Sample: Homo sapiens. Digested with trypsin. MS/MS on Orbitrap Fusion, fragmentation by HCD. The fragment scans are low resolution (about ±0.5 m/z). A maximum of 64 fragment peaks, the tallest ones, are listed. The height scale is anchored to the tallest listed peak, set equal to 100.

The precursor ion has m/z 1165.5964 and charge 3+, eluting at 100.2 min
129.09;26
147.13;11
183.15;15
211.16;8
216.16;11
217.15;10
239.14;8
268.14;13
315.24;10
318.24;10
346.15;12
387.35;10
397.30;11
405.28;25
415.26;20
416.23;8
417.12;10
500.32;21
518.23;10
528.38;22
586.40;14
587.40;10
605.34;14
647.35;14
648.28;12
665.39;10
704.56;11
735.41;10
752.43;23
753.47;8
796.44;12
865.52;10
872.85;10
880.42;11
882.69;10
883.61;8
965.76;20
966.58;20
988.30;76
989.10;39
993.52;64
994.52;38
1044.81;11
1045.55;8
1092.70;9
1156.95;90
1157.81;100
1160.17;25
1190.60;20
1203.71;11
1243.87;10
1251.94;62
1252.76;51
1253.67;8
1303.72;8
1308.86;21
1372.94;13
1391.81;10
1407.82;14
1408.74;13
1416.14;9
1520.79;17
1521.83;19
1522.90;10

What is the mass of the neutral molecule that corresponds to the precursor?
By the relation M = (m/z − 1.00728) × 3, M is 3493.767 Da.

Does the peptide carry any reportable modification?
None to report.

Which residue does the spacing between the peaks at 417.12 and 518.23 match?
That is a gap of 101.11, so it matches threonine (T) (residue mass 101.05).

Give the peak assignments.
y1 = 147.13 | y3 = 318.24 | y4 = 405.28 | y6 = 605.34 | y7 = 752.43 | y8 = 865.52 | y9 = 966.58 | y11 = 1190.60 | y12 = 1303.72 | y19^2 = 988.30 | y24^2 = 1251.94 | y25^3 = 872.85 | y27^2 = 1416.14 | b3 = 346.15 | b4 = 417.12 | b5 = 518.23 | b6 = 665.39 | b8 = 880.42 | b9 = 993.52 | b11 = 1203.71 | b13 = 1407.82 | b13^2 = 704.56 | b14 = 1520.79 | y1-18 = 129.09 | y4-18 = 387.35 | y7-17 = 735.41 | b5-18 = 500.32 | b6-18 = 647.35 | y7 13C = 753.47 | b9 13C = 994.52 | b13 13C = 1408.74 | b14 13C = 1521.83

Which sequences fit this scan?
TDEATFSKIPIGFIPLGETSSLSHTLFAESGNK, 0.99

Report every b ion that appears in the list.
b3, b4, b5, b6, b8, b9, b11, b13 and b14.